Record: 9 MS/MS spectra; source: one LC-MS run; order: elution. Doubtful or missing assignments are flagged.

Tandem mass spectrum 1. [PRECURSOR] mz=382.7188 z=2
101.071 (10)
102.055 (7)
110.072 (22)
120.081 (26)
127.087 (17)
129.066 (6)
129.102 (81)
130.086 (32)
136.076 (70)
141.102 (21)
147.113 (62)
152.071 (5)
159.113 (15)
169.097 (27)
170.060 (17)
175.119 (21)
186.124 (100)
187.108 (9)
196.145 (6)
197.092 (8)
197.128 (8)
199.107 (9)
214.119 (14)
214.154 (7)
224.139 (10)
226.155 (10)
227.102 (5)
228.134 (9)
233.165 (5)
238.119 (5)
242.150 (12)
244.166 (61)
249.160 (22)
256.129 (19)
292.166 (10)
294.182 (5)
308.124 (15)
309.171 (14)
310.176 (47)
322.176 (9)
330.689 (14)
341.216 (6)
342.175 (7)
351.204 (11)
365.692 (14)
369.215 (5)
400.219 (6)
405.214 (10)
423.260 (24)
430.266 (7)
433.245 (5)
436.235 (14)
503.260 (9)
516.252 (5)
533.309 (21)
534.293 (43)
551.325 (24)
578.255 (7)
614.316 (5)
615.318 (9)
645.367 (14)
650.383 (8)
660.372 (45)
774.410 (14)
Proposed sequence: [+43.0058]-GIAGLYK
ID confidence: high
Annotated peaks:
101.071 (10) ?
102.055 (7) ?
110.072 (22) ?
120.081 (26) ?
127.087 (17) ?
129.066 (6) ?
129.102 (81) y1-H2O
130.086 (32) y1-NH3
136.076 (70) Imm-Y
141.102 (21) ?
147.113 (62) y1
152.071 (5) ?
159.113 (15) ?
169.097 (27) ?
170.060 (17) ?
175.119 (21) ?
186.124 (100) a2
187.108 (9) ?
196.145 (6) ?
197.092 (8) ?
197.128 (8) ?
199.107 (9) ?
214.119 (14) b2
214.154 (7) ?
224.139 (10) ?
226.155 (10) ?
227.102 (5) ?
228.134 (9) ?
233.165 (5) ?
238.119 (5) ?
242.150 (12) internal IAG
244.166 (61) ?
249.160 (22) ?
256.129 (19) ?
292.166 (10) y2-H2O
294.182 (5) ?
308.124 (15) ?
309.171 (14) ?
310.176 (47) y2
322.176 (9) ?
330.689 (14) ?
341.216 (6) ?
342.175 (7) b4
351.204 (11) ?
365.692 (14) ?
369.215 (5) ?
400.219 (6) ?
405.214 (10) internal AGLY
423.260 (24) y3
430.266 (7) ?
433.245 (5) ?
436.235 (14) ?
503.260 (9) ?
516.252 (5) ?
533.309 (21) ?
534.293 (43) y5-NH3
551.325 (24) ?
578.255 (7) ?
614.316 (5) ?
615.318 (9) ?
645.367 (14) ?
650.383 (8) ?
660.372 (45) ?
774.410 (14) ?

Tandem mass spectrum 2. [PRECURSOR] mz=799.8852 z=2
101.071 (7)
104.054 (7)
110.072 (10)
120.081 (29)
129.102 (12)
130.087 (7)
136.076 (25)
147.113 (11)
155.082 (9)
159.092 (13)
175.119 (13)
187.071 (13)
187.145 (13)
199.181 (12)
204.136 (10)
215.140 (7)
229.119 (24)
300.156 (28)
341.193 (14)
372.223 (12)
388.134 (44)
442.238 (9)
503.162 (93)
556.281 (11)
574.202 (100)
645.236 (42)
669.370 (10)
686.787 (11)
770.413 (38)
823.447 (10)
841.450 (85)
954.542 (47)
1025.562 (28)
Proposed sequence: C[+39.9949]MLDAALATLNTHGK
ID confidence: moderate
Annotated peaks:
101.071 (7) ?
104.054 (7) Imm-M
110.072 (10) Imm-H
120.081 (29) ?
129.102 (12) y1-H2O
130.087 (7) y1-NH3
136.076 (25) ?
147.113 (11) y1
155.082 (9) ?
159.092 (13) ?
175.119 (13) ?
187.071 (13) internal DA
187.145 (13) internal TL-CO
199.181 (12) ?
204.136 (10) y2
215.140 (7) internal TL
229.119 (24) internal LD
300.156 (28) internal LDA
341.193 (14) y3
372.223 (12) ?
388.134 (44) b3
442.238 (9) y4
503.162 (93) b4
556.281 (11) y5
574.202 (100) b5
645.236 (42) b6
669.370 (10) y6
686.787 (11) ?
770.413 (38) y7
823.447 (10) y8-H2O
841.450 (85) y8
954.542 (47) y9
1025.562 (28) y10

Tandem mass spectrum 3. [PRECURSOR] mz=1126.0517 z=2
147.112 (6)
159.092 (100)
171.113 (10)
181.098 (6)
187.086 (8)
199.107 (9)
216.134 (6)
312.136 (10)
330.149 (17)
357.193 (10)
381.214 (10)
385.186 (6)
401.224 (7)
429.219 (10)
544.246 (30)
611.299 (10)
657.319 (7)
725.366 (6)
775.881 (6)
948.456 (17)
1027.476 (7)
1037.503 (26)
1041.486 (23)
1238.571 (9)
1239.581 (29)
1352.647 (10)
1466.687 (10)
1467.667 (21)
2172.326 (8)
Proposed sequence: AVWPTMVDINSPESLTEAYK
ID confidence: high
Annotated peaks:
147.112 (6) y1
159.092 (100) Imm-W
171.113 (10) b2
181.098 (6) internal PT-H2O
187.086 (8) ?
199.107 (9) internal PT
216.134 (6) ?
312.136 (10) internal PTM-H2O
330.149 (17) internal PTM
357.193 (10) b3
381.214 (10) y3
385.186 (6) internal WPT
401.224 (7) ?
429.219 (10) ?
544.246 (30) ?
611.299 (10) y5
657.319 (7) ?
725.366 (6) ?
775.881 (6) ?
948.456 (17) ?
1027.476 (7) ?
1037.503 (26) y9
1041.486 (23) ?
1238.571 (9) y11
1239.581 (29) ?
1352.647 (10) ?
1466.687 (10) y13
1467.667 (21) ?
2172.326 (8) ?

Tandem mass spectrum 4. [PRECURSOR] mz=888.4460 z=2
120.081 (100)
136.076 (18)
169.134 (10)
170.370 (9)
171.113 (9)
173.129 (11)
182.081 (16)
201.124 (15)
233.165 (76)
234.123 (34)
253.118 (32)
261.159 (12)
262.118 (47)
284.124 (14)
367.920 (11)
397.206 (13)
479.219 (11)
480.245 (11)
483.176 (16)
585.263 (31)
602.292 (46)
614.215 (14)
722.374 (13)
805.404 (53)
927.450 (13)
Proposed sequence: NFSGPVPDLPEGITVAY
ID confidence: high
Annotated peaks:
120.081 (100) Imm-F
136.076 (18) Imm-Y
169.134 (10) ?
170.370 (9) ?
171.113 (9) internal GI
173.129 (11) internal TV-CO
182.081 (16) y1
201.124 (15) internal TV
233.165 (76) ?
234.123 (34) a2
253.118 (32) y2
261.159 (12) ?
262.118 (47) b2
284.124 (14) internal PEG
367.920 (11) ?
397.206 (13) internal LPEG
479.219 (11) ?
480.245 (11) ?
483.176 (16) ?
585.263 (31) b6-NH3
602.292 (46) b6
614.215 (14) ?
722.374 (13) ?
805.404 (53) ?
927.450 (13) b9

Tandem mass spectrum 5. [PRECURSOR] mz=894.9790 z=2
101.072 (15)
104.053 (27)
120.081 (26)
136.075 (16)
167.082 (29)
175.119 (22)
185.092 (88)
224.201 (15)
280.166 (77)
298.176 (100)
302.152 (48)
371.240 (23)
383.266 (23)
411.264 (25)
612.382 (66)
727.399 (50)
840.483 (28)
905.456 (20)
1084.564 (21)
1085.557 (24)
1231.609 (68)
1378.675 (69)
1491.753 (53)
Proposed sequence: PSIIFFDEIDGLAPVR
ID confidence: very high
Annotated peaks:
101.072 (15) ?
104.053 (27) ?
120.081 (26) Imm-F
136.075 (16) ?
167.082 (29) b2-H2O
175.119 (22) y1
185.092 (88) b2
224.201 (15) ?
280.166 (77) b3-H2O
298.176 (100) b3
302.152 (48) ?
371.240 (23) y3
383.266 (23) a4
411.264 (25) b4
612.382 (66) y6
727.399 (50) y7
840.483 (28) y8
905.456 (20) ?
1084.564 (21) y10
1085.557 (24) y10+i
1231.609 (68) y11
1378.675 (69) y12
1491.753 (53) ?

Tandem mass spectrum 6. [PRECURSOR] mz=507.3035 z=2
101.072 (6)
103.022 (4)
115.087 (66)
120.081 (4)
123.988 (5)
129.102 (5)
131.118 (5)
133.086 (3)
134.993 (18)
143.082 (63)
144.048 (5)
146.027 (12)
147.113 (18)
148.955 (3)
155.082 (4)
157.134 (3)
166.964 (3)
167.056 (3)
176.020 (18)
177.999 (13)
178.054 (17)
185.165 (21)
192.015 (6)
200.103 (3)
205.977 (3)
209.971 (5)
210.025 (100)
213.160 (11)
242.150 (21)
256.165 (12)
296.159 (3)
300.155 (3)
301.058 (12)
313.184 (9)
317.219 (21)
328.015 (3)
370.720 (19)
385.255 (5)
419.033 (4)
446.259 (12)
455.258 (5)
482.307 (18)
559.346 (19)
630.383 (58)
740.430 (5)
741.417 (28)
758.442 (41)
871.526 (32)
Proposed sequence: [+43.0058]-VLQALEGLK
ID confidence: moderate
Annotated peaks:
101.072 (6) Imm-Q
103.022 (4) ?
115.087 (66) a1
120.081 (4) ?
123.988 (5) ?
129.102 (5) y1-H2O
131.118 (5) ?
133.086 (3) ?
134.993 (18) ?
143.082 (63) b1
144.048 (5) ?
146.027 (12) ?
147.113 (18) y1
148.955 (3) ?
155.082 (4) ?
157.134 (3) ?
166.964 (3) ?
167.056 (3) ?
176.020 (18) ?
177.999 (13) ?
178.054 (17) ?
185.165 (21) ?
192.015 (6) ?
200.103 (3) internal QA
205.977 (3) ?
209.971 (5) ?
210.025 (100) ?
213.160 (11) ?
242.150 (21) internal LQ
256.165 (12) b2
296.159 (3) ?
300.155 (3) internal LEG
301.058 (12) ?
313.184 (9) ?
317.219 (21) y3
328.015 (3) ?
370.720 (19) y7-H2O(2+)
385.255 (5) ?
419.033 (4) ?
446.259 (12) y4
455.258 (5) b4
482.307 (18) ?
559.346 (19) y5
630.383 (58) y6
740.430 (5) y7-H2O
741.417 (28) y7-NH3
758.442 (41) y7
871.526 (32) y8

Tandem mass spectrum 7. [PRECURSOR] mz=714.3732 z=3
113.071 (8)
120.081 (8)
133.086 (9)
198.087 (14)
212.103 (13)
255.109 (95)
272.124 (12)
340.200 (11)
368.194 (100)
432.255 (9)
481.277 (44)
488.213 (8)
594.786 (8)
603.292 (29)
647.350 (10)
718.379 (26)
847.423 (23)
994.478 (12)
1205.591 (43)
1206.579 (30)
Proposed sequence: [+43.0058]-PGGLLLGDVAPNFEANTTVGR
ID confidence: high
Annotated peaks:
113.071 (8) a1
120.081 (8) Imm-F
133.086 (9) ?
198.087 (14) b2
212.103 (13) internal PN
255.109 (95) b3
272.124 (12) internal GDV
340.200 (11) a4
368.194 (100) b4
432.255 (9) y4
481.277 (44) b5
488.213 (8) internal PNFE
594.786 (8) y11-NH3(2+)
603.292 (29) y11(2+)
647.350 (10) y6
718.379 (26) y7
847.423 (23) y8
994.478 (12) y9
1205.591 (43) y11
1206.579 (30) ?

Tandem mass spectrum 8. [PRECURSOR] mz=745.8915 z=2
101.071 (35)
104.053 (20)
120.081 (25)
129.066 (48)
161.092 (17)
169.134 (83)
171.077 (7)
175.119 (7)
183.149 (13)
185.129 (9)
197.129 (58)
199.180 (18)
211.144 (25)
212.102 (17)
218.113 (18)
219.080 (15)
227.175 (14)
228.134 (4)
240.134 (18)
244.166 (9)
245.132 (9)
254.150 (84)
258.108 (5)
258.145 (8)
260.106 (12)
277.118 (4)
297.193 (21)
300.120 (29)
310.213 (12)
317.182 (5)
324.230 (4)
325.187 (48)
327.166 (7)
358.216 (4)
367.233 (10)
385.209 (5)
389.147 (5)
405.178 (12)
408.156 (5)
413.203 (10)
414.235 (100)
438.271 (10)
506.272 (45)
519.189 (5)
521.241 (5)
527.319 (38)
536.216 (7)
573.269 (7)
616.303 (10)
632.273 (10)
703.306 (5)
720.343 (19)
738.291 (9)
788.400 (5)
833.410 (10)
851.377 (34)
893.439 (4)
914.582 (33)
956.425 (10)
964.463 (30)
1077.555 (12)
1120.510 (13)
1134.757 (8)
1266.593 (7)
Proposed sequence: LAMQEFMILPVGAA
ID confidence: very high
Annotated peaks:
101.071 (35) Imm-Q
104.053 (20) Imm-M
120.081 (25) Imm-F
129.066 (48) ?
161.092 (17) y2
169.134 (83) ?
171.077 (7) ?
175.119 (7) ?
183.149 (13) ?
185.129 (9) b2
197.129 (58) ?
199.180 (18) ?
211.144 (25) ?
212.102 (17) ?
218.113 (18) y3
219.080 (15) ?
227.175 (14) ?
228.134 (4) internal VGA
240.134 (18) ?
244.166 (9) ?
245.132 (9) ?
254.150 (84) internal PVG
258.108 (5) ?
258.145 (8) ?
260.106 (12) ?
277.118 (4) ?
297.193 (21) ?
300.120 (29) ?
310.213 (12) internal LPV
317.182 (5) y4
324.230 (4) internal ILP
325.187 (48) internal PVGA
327.166 (7) ?
358.216 (4) internal MIL
367.233 (10) internal LPVG
385.209 (5) ?
389.147 (5) internal MQE
405.178 (12) internal QEF
408.156 (5) internal EFM
413.203 (10) ?
414.235 (100) y5
438.271 (10) ?
506.272 (45) ?
519.189 (5) ?
521.241 (5) internal EFMI
527.319 (38) y6
536.216 (7) internal MQEF
573.269 (7) b5
616.303 (10) ?
632.273 (10) ?
703.306 (5) b6-NH3
720.343 (19) b6
738.291 (9) ?
788.400 (5) ?
833.410 (10) ?
851.377 (34) b7
893.439 (4) ?
914.582 (33) ?
956.425 (10) ?
964.463 (30) b8
1077.555 (12) b9
1120.510 (13) ?
1134.757 (8) ?
1266.593 (7) ?

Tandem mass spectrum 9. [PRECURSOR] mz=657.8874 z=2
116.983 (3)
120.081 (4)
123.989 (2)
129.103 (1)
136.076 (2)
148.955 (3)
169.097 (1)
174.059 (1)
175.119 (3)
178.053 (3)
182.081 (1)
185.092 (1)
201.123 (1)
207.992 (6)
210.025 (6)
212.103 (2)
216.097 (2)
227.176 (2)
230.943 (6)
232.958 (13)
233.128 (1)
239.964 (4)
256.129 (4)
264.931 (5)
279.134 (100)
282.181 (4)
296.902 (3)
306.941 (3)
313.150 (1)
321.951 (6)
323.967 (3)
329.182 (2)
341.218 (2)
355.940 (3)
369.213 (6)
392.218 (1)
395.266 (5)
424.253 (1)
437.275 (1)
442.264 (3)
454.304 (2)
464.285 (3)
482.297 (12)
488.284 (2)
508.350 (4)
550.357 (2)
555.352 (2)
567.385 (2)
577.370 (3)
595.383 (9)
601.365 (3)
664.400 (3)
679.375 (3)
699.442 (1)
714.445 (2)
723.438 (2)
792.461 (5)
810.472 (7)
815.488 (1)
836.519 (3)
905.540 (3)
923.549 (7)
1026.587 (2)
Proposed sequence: SPALLLSQLLPY
ID confidence: very high
Annotated peaks:
116.983 (3) ?
120.081 (4) ?
123.989 (2) ?
129.103 (1) ?
136.076 (2) Imm-Y
148.955 (3) ?
169.097 (1) internal PA
174.059 (1) ?
175.119 (3) ?
178.053 (3) ?
182.081 (1) y1
185.092 (1) b2
201.123 (1) internal LS
207.992 (6) ?
210.025 (6) ?
212.103 (2) ?
216.097 (2) internal SQ
227.176 (2) internal LL
230.943 (6) ?
232.958 (13) ?
233.128 (1) ?
239.964 (4) ?
256.129 (4) b3
264.931 (5) ?
279.134 (100) y2
282.181 (4) internal PAL
296.902 (3) ?
306.941 (3) ?
313.150 (1) ?
321.951 (6) ?
323.967 (3) ?
329.182 (2) internal LSQ
341.218 (2) a4
355.940 (3) ?
369.213 (6) b4
392.218 (1) y3
395.266 (5) internal PALL
424.253 (1) ?
437.275 (1) ?
442.264 (3) internal LLSQ
454.304 (2) a5
464.285 (3) b5-H2O
482.297 (12) b5
488.284 (2) ?
508.350 (4) internal PALLL
550.357 (2) ?
555.352 (2) ?
567.385 (2) a6
577.370 (3) b6-H2O
595.383 (9) b6
601.365 (3) ?
664.400 (3) b7-H2O
679.375 (3) ?
699.442 (1) ?
714.445 (2) ?
723.438 (2) ?
792.461 (5) b8-H2O
810.472 (7) b8
815.488 (1) ?
836.519 (3) ?
905.540 (3) b9-H2O
923.549 (7) b9
1026.587 (2) ?

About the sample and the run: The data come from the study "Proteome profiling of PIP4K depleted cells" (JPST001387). The analysed material came from Homo sapiens. The sample: strain: U2OS; material: cells. Proteins were subjected to digestion with trypsin. Instrument = Q Exactive.